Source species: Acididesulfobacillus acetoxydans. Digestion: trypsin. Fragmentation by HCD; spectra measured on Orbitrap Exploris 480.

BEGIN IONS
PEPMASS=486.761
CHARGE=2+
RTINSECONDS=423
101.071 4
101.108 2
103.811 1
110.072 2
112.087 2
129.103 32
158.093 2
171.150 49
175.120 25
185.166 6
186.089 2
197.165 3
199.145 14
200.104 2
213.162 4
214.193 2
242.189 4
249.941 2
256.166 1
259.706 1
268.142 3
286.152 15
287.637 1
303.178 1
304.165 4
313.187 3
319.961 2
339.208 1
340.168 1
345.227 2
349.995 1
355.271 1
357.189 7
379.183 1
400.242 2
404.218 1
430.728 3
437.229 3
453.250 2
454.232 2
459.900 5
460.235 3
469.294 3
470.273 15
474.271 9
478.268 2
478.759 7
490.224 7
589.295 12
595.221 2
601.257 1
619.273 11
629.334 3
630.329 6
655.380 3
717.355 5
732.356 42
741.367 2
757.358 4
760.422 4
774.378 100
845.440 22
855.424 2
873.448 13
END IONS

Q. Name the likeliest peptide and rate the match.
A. VVGQDEAVR
Confidence: very strong

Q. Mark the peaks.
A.
175.12,y1
345.23,y3
474.27,y4
589.30,y5
717.36,y6
774.38,y7
873.45,y8
437.23,y8 2+
199.15,b2
256.17,b3
158.09,y1-NH3
757.36,y7-NH3
379.18,y7-NH3 2+
171.15,a2
186.09,internal GQ
101.07,Q immonium
112.09,R-NH3 immonium

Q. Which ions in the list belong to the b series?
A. b2 and b3.

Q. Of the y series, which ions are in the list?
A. y1, y3, y4, y5, y6, y7 and y8.